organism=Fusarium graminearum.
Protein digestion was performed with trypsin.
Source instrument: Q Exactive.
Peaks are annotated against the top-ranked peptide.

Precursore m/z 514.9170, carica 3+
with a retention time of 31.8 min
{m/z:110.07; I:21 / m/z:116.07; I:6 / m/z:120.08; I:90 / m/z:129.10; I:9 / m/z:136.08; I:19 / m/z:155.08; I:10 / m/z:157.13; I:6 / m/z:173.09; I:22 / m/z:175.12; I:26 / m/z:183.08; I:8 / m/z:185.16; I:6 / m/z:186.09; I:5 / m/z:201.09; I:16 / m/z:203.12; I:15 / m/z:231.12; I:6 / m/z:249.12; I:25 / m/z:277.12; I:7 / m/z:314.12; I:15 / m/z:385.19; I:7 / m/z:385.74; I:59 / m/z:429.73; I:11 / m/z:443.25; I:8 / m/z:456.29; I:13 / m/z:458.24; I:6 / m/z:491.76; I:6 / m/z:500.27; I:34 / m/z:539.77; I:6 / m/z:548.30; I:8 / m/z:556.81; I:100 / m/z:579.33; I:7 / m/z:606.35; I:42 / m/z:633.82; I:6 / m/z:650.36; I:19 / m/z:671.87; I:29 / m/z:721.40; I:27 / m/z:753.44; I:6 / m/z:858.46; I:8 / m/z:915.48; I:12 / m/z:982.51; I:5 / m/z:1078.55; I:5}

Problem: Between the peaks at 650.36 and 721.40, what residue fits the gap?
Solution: Spacing 71.04 -> alanine (A), residue mass 71.04.

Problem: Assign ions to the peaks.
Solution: 175.12 [y1]; 579.33 [y5]; 650.36 [y6]; 721.40 [y7]; 858.46 [y8]; 429.73 [y8++]; 915.48 [y9]; 458.24 [y9++]; 1078.55 [y10]; 539.77 [y10++]; 633.82 [y12++]; 277.12 [b2]; 249.12 [a2]; 110.07 [immonium H]; 120.08 [immonium F]; 136.08 [immonium Y]

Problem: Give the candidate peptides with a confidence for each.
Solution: FESTYGHAASFVAR [high, 99%]

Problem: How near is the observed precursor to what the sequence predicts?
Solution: Expected m/z 514.9160; deviation +1.9 ppm.